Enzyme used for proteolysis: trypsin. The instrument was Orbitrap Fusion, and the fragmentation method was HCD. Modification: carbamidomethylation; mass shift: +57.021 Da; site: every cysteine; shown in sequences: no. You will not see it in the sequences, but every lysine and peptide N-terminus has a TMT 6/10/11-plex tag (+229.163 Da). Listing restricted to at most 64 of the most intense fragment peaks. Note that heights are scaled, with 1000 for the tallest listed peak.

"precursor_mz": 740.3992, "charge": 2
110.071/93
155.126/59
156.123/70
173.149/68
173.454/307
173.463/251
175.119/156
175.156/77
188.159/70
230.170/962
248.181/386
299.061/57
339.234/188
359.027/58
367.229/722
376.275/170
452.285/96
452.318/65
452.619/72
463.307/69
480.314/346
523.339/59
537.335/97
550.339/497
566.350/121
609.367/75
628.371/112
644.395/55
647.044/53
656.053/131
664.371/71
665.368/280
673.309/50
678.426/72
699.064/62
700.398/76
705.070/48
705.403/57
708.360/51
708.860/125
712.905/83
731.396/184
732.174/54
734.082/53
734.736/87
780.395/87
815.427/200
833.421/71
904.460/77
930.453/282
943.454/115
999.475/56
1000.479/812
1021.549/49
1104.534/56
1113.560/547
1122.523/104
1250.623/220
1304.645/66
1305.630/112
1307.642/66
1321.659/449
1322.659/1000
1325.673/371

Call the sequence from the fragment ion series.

For precursor m/z 740.3992 and charge 2+: neutral mass 1478.784 Da.

Start at 19.018 (water plus a proton) and follow the y series from the C-terminus:
y1 376.275: +357.257 = K(+229.16)
y2 463.307: +87.032 = S
y3 550.339: +87.032 = S
y4 665.368: +115.029 = D
y5 780.395: +115.027 = D
y6 943.454: +163.059 = Y
y7 1000.479: +57.025 = G
y8 1113.560: +113.081 = L/I
MH+ minus the last y ion: 366.23 = H with the terminal +229.16

The b series is read from the N-terminus and starts from a proton (1.007):
b1 367.229: +366.222 = H with the terminal +229.16
b2 480.314: +113.085 = L/I
b3 537.335: +57.021 = G
b4 700.398: +163.063 = Y
b5 815.427: +115.029 = D
b6 930.453: +115.026 = D
The whole peptide (MH+ - H2O) lies 531.33 above the last b ion, matching residues left unassigned

The peptide HIGYDDSSK is the match, with a theoretical mass of 1478.777 Da. Caveat: nothing in these steps tells L from I.

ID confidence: 0.99
Interpreted peaks: y1 at 376.28 | y2 at 463.31 | y3 at 550.34 | y4 at 665.37 | y5 at 780.40 | y6 at 943.45 | y7 at 1000.48 | y8 at 1113.56 | b1 at 367.23 | b2 at 480.31 | b3 at 537.34 | b4 at 700.40 | b5 at 815.43 | b6 at 930.45 | b7-H2O at 999.48 | a1 at 339.23 | a2 at 452.32 | p-H2O++ at 731.40 | imm(H) at 110.07 | cleaved tag at 230.17